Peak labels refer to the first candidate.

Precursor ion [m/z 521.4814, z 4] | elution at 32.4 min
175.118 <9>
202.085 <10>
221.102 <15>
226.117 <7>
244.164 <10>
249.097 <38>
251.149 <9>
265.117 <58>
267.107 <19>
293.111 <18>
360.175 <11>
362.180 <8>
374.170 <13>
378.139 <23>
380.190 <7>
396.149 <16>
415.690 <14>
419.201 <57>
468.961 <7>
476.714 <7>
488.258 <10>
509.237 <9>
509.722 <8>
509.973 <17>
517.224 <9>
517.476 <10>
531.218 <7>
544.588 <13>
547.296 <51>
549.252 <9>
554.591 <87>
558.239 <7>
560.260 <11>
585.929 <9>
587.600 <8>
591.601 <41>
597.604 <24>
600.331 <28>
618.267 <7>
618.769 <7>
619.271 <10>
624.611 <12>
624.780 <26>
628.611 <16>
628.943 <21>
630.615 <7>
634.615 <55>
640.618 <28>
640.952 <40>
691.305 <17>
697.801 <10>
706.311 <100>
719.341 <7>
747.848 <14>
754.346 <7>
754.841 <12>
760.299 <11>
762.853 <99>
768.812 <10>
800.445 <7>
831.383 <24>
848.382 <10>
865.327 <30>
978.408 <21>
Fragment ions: y1 at 175.12; internal-EH-H2O at 249.10; internal-HL at 251.15; a2 at 265.12; internal-EH at 267.11; b2 at 293.11; y5²⁺ at 360.18; internal-EHL-H2O at 362.18; b8³⁺ at 374.17; internal-EEH-H2O at 378.14; internal-EHL at 380.19; internal-EEH at 396.15; y6-H2O²⁺ at 415.69; precursor-NH3⁴⁺ at 517.22; precursor-NH3⁴⁺ iso1 at 517.48; y3 at 547.30; y12³⁺ at 554.59; y8²⁺ at 560.26; y13³⁺ at 597.60; b9²⁺ at 618.27; b9²⁺ iso1 at 618.77; b9²⁺ iso2 at 619.27; y9²⁺ at 624.78; y14³⁺ at 640.62; y14³⁺ iso1 at 640.95; y10-NH3²⁺ at 697.80; y10²⁺ at 706.31; y5 at 719.34; y11-NH3²⁺ at 754.35; y11-NH3²⁺ iso1 at 754.84; b12-NH3²⁺ at 760.30; y11²⁺ at 762.85; b12²⁺ at 768.81; y12²⁺ at 831.38; y6 at 848.38
Ranked matches: {"YEEHLYERDEGDK[Carboxymethyl]WR": "40%", "something unlisted": "60%"}

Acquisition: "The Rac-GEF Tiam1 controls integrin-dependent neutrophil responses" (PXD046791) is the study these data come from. The sample analysed here came from Mus musculus. Sample details: material: neutrophils; treatment: fMLP; bait GST-Rac1-G15A; extract: GST-Rac1-G15A pull-down, high-pH reversed-phase fractions. Digested with trypsin. Fragmentation by HCD; spectra measured on Orbitrap Fusion Lumos.